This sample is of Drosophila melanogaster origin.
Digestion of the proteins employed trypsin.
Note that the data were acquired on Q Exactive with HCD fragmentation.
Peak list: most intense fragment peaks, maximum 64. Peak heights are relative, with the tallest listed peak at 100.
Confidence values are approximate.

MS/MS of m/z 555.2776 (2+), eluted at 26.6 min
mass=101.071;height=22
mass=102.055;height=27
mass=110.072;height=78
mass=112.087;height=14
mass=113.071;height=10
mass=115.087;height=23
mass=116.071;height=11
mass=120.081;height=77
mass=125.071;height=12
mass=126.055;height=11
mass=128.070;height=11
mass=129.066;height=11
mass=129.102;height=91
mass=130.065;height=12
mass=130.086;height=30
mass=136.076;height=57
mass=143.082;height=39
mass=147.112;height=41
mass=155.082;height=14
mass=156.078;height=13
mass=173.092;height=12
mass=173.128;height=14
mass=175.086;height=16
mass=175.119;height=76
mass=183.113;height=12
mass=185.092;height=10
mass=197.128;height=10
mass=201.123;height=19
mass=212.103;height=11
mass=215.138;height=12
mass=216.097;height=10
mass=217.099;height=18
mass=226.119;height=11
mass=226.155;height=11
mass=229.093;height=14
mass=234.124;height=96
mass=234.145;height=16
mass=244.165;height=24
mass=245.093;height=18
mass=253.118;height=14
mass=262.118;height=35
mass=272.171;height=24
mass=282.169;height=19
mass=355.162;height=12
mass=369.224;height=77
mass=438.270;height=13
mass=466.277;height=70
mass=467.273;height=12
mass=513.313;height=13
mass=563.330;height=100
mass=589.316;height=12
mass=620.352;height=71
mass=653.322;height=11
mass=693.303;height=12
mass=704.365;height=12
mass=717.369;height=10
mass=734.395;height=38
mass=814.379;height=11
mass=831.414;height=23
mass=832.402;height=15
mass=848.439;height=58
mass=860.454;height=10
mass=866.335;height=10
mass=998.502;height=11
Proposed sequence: NFNNGPPPPR - 0.99
PTMs: none
Organism: Drosophila melanogaster
Neutral mass: 1108.541 Da
Ion assignments:
ion	m/z
immonium R-NH3	112.087
immonium F	120.081
int GP	155.082
y1	175.119
int NN	229.093
a2	234.124
b2-NH3	245.093
b2	262.118
y2	272.171
y5²⁺	282.169
y3	369.224
y4	466.277
y5	563.330
y6	620.352
y7-NH3	717.369
y7	734.395
y8-NH3	831.414
y8	848.439